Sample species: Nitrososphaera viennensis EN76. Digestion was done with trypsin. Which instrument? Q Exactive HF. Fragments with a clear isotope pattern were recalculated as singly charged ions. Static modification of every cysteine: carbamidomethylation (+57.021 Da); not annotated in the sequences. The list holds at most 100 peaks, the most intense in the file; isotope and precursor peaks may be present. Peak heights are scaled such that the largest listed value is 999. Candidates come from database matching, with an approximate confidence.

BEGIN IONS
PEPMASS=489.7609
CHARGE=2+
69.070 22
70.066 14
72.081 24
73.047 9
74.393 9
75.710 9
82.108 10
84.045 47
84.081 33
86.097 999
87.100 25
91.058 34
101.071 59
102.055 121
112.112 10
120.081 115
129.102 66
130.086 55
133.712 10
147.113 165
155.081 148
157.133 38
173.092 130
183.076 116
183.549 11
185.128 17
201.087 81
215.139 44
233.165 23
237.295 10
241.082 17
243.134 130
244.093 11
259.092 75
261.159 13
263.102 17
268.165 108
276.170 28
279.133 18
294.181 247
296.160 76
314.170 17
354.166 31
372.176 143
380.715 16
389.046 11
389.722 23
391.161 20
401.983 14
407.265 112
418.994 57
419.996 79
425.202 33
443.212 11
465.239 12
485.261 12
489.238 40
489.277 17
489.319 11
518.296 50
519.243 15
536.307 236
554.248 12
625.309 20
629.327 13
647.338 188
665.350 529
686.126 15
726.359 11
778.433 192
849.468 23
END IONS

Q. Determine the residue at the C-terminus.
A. Lysine, written K.

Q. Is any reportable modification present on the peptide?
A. No.

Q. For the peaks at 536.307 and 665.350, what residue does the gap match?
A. Subtraction gives 129.043, which matches the residue mass of glutamate (E) (129.043).

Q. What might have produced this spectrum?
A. {"EAIEELFK": "99%"}

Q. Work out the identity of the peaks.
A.
y1	147.11
y2	294.18
y3	407.27
y4	536.31
y5	665.35
y6	778.43
y6²⁺	389.72
y7	849.47
b2	201.09
b3	314.17
b4	443.21
y1-H2O	129.10
y1-NH3	130.09
y2-H2O	276.17
y4-H2O	518.30
y5-H2O	647.34
y6-H2O²⁺	380.72
b2-H2O	183.08
b3-H2O	296.16
b4-H2O	425.20
b5-H2O	554.25
a1	102.06
a2	173.09
int. AI-CO	157.13
int. AI	185.13
int. IE-CO	215.14
int. LF-CO	233.17
int. EE-H2O	241.08
int. IE	243.13
int. EE	259.09
int. LF	261.16
int. IEE-H2O	354.17
int. IEE	372.18
int. IEEL	485.26
int. EELF	519.24
Imm-E-H2O	84.05
Imm-K-NH3	84.08
Imm-L/I	86.10
Imm-F	120.08
Imm-L/I iso1	87.10

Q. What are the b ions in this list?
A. b2, b3 and b4.

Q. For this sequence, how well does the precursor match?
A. Expected m/z 489.7608; deviation +0.3 ppm.

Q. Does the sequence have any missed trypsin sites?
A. None were missed.